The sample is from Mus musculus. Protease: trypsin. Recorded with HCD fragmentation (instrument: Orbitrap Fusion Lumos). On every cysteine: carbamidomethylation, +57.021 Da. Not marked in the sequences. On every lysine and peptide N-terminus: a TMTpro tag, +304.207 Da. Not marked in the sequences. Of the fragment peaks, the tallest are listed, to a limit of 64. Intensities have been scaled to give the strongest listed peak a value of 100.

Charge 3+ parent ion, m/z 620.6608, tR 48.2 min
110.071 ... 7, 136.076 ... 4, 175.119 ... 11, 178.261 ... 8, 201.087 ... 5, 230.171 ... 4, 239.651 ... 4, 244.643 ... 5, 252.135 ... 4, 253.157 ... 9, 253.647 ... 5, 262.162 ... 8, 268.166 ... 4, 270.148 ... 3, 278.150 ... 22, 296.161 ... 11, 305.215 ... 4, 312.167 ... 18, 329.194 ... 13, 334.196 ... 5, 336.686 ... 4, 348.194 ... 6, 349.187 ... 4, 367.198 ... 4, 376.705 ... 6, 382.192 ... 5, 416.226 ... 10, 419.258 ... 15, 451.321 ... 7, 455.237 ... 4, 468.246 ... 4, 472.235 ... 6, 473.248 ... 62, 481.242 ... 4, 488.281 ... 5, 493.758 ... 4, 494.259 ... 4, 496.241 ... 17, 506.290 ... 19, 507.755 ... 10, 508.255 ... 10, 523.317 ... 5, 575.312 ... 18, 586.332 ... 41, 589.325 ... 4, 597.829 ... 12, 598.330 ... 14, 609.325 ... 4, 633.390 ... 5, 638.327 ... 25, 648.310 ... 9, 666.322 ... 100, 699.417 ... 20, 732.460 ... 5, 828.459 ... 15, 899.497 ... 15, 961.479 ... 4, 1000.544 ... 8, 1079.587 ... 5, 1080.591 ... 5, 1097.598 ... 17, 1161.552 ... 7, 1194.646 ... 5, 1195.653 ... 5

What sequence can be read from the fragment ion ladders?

The precursor's neutral mass is 1858.961 Da, given m/z 620.6608 and charge 3+.

y ladder, read from the C-terminal end, beginning with water plus a proton (19.018):
y1 175.119: +156.101 = R
y3 329.194: +154.075 = a mass that would fit G + P
y4 416.226: +87.032 = S
y5 473.248: +57.022 = G
y6 586.332: +113.084 = L/I
y7 699.417: +113.085 = L/I
y8 828.459: +129.042 = E
y9 899.497: +71.038 = A
y10 1000.544: +101.047 = T
y11 1097.598: +97.054 = P
y12 1194.646: +97.048 = P
MH+ exceeds the last y ion by 665.32, corresponding to a gap, left open

b ladder (N-terminus first), start = proton (1.007):
b1 419.258: +418.251 = N with the terminal +304.21
b2 506.290: +87.032 = S
b3 666.322: +160.032 = C(+57.02)
b ion 961.479: +295.157 = a gap, left open
b ion 1161.552: +200.073 = a mass that would fit A + E

From these steps alone: NSCPPTAELLGS<154.075>R. Mass does not tell L from I, so L stands for either.

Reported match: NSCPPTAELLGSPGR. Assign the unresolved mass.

154.075 Da is PG, whose residues add up to 154.074.
The peptide's calculated mass is 1858.953 Da.

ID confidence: 0.99
Peak labels:
mz,ion
175.119,y1
201.087,int AE
278.150,int PPT-H2O
296.161,int PPT
305.215,whole tag
312.167,y3-NH3
329.194,y3
367.198,int PPTA
416.226,y4
419.258,b1
455.237,y5-H2O
473.248,y5
481.242,y14(3+)
488.281,b2-H2O
496.241,int PPTAE
506.290,b2
586.332,y6
597.829,y12(2+)
598.330,y12(2+)+i
609.325,int PPTAEL
638.327,a3
648.310,b3-H2O
666.322,b3
699.417,y7
828.459,y8
899.497,y9
961.479,b6
1000.544,y10
1079.587,y11-H2O
1080.591,y11-H2O+i
1097.598,y11
1161.552,b8
1194.646,y12
1195.653,y12+i